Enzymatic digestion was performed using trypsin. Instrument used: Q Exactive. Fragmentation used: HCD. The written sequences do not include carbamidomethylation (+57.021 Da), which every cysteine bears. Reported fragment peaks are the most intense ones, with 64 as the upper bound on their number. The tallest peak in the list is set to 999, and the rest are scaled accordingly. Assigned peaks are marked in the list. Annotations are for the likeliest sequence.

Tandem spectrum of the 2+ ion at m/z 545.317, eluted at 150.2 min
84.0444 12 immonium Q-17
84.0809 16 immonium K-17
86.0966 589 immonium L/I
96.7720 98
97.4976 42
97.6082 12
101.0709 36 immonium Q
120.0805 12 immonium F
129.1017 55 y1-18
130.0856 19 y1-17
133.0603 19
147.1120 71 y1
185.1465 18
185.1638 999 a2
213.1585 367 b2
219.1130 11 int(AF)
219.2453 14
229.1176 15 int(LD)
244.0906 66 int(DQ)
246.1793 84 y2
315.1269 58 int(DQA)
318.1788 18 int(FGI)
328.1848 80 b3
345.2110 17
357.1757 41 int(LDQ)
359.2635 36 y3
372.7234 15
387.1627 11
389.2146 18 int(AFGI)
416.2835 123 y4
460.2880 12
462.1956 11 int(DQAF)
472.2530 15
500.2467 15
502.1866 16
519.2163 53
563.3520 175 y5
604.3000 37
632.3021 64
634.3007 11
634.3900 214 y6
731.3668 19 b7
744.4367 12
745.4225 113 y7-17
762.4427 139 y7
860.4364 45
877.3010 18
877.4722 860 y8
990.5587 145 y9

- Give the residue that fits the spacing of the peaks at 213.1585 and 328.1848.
  The spacing comes out at 115.0263. That corresponds to aspartate (D), residue mass 115.0269.

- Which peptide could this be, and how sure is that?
  #1 VLDQAFGIVK (prob. 0.99)

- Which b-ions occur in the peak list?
  b2, b3 and b7.

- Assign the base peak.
  The signal at m/z 185.1638 is annotated a2: the first 2 residues (VL), charge 1+, minus CO.

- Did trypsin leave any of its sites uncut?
  There are none.

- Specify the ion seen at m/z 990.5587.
  The peak at m/z 990.5587 is the ion y9, which here means the last 9 residues (LDQAFGIVK), charge 1+.